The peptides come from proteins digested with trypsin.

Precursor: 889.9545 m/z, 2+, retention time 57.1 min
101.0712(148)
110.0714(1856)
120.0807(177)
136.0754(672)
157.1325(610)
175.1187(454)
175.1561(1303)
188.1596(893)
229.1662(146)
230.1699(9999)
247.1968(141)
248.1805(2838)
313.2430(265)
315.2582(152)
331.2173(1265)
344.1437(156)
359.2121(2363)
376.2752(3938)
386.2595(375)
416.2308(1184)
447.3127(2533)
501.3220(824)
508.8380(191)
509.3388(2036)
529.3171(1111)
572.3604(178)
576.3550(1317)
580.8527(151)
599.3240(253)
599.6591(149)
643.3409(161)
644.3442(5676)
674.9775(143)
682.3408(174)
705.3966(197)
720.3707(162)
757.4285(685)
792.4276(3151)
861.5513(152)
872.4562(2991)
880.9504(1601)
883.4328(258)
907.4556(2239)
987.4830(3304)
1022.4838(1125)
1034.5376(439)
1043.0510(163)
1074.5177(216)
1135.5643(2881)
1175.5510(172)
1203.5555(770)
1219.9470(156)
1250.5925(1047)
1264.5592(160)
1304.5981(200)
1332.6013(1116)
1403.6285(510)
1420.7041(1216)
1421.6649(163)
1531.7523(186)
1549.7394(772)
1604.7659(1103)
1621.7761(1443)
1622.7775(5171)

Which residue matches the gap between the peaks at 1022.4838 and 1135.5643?
The residue matching the gap of 113.0805 is leucine or isoleucine (L/I), residue mass 113.0841.

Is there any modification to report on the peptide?
Yes, the peptide carries a TMT 6/10/11-plex tag on the N-terminus and a TMT 6/10/11-plex tag on K12.

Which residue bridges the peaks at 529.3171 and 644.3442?
A difference of 115.0271 is observed; it matches aspartate (D), residue mass 115.0269.

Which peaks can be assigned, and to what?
[(376.2752, "y1 +K(tmt)"), (447.3127, "y2 +A"), (576.3550, "y3 +E"), (705.3966, "y4 +E"), (792.4276, "y5 +S"), (907.4556, "y6 +D"), (1022.4838, "y7 +D"), (1135.5643, "y8 +I"), (1250.5925, "y9 +D"), (682.3408, "y10(2+) +L"), (1420.7041, "y11 +G"), (359.2121, "b1 +(tmt)-E"), (416.2308, "b2 +G"), (529.3171, "b3 +L"), (644.3442, "b4 +D"), (757.4285, "b5 +I"), (872.4562, "b6 +D"), (987.4830, "b7 +D"), (1074.5177, "b8 +S"), (1203.5555, "b9 +E"), (1332.6013, "b10 +E"), (1403.6285, "b11 +A"), (331.2173, "a1"), (501.3220, "a3"), (1304.5981, "a10"), (880.9504, "prec-18(2+)"), (344.1437, "int. DID"), (230.1699, "whole tag")]

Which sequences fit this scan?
{"(tmt)-EGLDIDDSEEAK(tmt)": "99%"}

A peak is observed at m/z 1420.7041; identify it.
The ion observed at m/z 1420.7041 is y11. It represents the last 11 residues (GLDIDDSEEAK), charge 1+.

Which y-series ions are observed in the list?
y1, y2, y3, y4, y5, y6, y7, y8, y9, y10 and y11.

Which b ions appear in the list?
b1, b2, b3, b4, b5, b6, b7, b8, b9, b10 and b11.